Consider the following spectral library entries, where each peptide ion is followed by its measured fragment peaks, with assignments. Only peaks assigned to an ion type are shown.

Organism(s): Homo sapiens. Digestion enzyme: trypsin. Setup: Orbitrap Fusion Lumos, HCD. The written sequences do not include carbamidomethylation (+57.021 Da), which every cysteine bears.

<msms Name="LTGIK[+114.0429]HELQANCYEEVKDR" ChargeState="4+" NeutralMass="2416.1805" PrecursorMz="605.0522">
<peak_mz>175.118 187.143 215.138 418.247 517.309 548.270 606.774 642.292 646.354 678.334 697.814 735.023 735.359 768.709 775.398 895.915 938.465 1098.488</peak_mz>
<intensity>37.7 54.1 59.2 26.4 38.8 28.4 39.4 37.7 67.5 58.5 31.5 59.6 94.6 62.8 100.0 34.2 80.2 38.1</intensity>
<label>"y(1)" "a(2)" "b(2)" "y(3)" "y(4)" "b(13)^3+" "y(9)^2+" "y(10)^2+" "y(5)" "y(15)^3+" "y(11)-NH3^2+" "y(17)^3+" "y(17)^3+ isotope" "y(18)^3+" "y(6)" "y(14)^2+" "y(7)" "y(8)"</label>
</msms>
ID confidence: 99%

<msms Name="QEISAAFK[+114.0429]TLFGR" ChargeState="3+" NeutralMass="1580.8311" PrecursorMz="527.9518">
<peak_mz>230.113 232.139 379.210 492.294 582.295 583.276 593.341 729.361 835.481 982.545</peak_mz>
<intensity>15.3 13.5 62.6 56.7 16.1 23.7 100.0 17.7 28.0 21.6</intensity>
<label>"a(2)" "y(2)" "y(3)" "y(4)" "b(6)-H2O" "b(6)-NH3" "y(5)" "b(7)-H2O" "y(6)" "y(7)"</label>
</msms>
ID confidence: 99%